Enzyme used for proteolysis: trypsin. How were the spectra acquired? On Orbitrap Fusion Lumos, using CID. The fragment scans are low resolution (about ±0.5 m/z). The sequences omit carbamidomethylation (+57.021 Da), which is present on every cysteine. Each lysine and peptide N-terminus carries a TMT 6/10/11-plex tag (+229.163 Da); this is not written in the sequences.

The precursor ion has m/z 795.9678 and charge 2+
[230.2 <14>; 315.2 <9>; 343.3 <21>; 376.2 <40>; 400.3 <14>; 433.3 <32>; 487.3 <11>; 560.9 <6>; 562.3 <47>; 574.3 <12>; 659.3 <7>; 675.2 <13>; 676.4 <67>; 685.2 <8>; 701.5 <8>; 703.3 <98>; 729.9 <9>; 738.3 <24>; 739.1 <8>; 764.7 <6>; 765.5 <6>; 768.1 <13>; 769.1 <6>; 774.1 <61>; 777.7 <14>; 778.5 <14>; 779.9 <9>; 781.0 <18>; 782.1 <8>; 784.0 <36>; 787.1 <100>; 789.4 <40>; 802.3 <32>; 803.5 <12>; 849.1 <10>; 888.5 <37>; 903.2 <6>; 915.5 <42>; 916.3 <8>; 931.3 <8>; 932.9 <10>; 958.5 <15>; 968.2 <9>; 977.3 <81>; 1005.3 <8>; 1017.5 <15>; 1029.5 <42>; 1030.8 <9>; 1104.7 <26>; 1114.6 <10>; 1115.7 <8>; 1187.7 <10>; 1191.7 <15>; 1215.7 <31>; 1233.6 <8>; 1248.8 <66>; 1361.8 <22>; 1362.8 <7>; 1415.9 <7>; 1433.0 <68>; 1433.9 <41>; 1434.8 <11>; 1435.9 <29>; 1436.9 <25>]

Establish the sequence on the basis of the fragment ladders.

A precursor at m/z 795.9678 with charge 2+ means a neutral mass of 1589.921 Da.

Start at 19.018 (water plus a proton) and follow the y series from the C-terminus:
y1 376.2: +357.2 = K(+229.16)
y2 562.3: +186.1 = W
y3 676.4: +114.1 = N
y4 789.4: +113.0 = L/I
y5 888.5: +99.1 = V
y6 1017.5: +129.0 = E
y8 1191.7: +174.2 = a gap consistent with S + S
y9 1248.8: +57.1 = G
From the last y ion up to MH+: 342.1 = L/I with the terminal +229.16

b series, N-terminal residue first, counted from a proton (1.007):
b1 343.3: +342.3 = L/I with the terminal +229.16
b2 400.3: +57.0 = G
b3 487.3: +87.0 = S
b4 574.3: +87.0 = S
b5 703.3: +129.0 = E
b6 802.3: +99.0 = V
b7 915.5: +113.2 = L/I
b8 1029.5: +114.0 = N
b9 1215.7: +186.2 = W
Step from the final b ion to the whole peptide (MH+ - H2O): 357.2 = K(+229.16)

The spectrum is assigned to LGSSEVINWK, calculated mass 1589.918 Da. The steps do not tell L from I, so the letters chosen there are not shown by the ladders.

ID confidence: 99%
Marked peaks: [(315.2, "a1"), (343.3, "b1"), (376.2, "y1"), (400.3, "b2"), (487.3, "b3"), (562.3, "y2"), (574.3, "b4"), (659.3, "y3-17"), (676.4, "y3"), (703.3, "b5"), (787.1, "precursor-18(2+)"), (789.4, "y4"), (802.3, "b6"), (888.5, "y5"), (915.5, "b7"), (916.3, "b7 isotope"), (1017.5, "y6"), (1029.5, "b8"), (1191.7, "y8"), (1215.7, "b9"), (1248.8, "y9")]